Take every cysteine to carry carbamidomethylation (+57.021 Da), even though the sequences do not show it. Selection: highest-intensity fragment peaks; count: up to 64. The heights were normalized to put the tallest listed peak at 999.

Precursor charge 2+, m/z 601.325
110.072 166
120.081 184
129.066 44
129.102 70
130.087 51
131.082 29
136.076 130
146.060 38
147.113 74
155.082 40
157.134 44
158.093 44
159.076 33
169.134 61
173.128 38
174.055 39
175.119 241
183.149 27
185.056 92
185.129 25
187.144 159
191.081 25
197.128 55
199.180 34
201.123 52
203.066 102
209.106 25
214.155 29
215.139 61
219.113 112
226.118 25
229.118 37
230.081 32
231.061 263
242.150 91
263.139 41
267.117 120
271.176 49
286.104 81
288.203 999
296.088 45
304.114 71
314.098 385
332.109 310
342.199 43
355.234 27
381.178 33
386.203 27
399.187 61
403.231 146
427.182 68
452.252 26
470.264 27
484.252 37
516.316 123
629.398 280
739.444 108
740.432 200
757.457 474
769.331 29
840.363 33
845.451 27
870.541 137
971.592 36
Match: DDTIQLIDLR [near certain, 99%]
Chemical formula: C51H88N14O19 | Theoretical neutral mass: 1200.6350 Da | Share of listed intensity explained: 70% | Bonds covered: 8 of 9 | Neutral mass: 1200.635 Da | Order taken from the database: none
Explained peaks:
  175.119 y1 +R
  288.203 y2 +L
  403.231 y3 +D
  516.316 y4 +I
  629.398 y5 +L
  757.457 y6 +Q
  870.541 y7 +I
  971.592 y8 +T
  231.061 b2 +DD
  332.109 b3 +T
  158.093 y1-NH3
  271.176 y2-NH3
  386.203 y3-NH3
  739.444 y6-H2O
  740.432 y6-NH3
  314.098 b3-H2O
  427.182 b4-H2O
  203.066 a2
  304.114 a3
  187.144 internal TI-CO
  197.128 internal TI-H2O
  201.123 internal ID-CO
  214.155 internal IQ-CO
  215.139 internal TI
  229.118 internal ID
  242.150 internal IQ
  355.234 internal IQL
  470.264 internal QLID

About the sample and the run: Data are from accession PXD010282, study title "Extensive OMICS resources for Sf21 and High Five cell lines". The study's record names Spodoptera frugiperda and Trichoplusia ni. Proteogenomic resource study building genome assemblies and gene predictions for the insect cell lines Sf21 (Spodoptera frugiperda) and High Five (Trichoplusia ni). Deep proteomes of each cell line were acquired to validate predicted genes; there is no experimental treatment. Experimental condition: strain: Sf21; material: cells; extract: tryptic peptides, high pH reversed-phase prefractionated; method: MaxQuant Andromeda peak list, HCD FTMS. enzyme=trypsin. Fragments with a clear isotope pattern were recalculated as singly charged ions.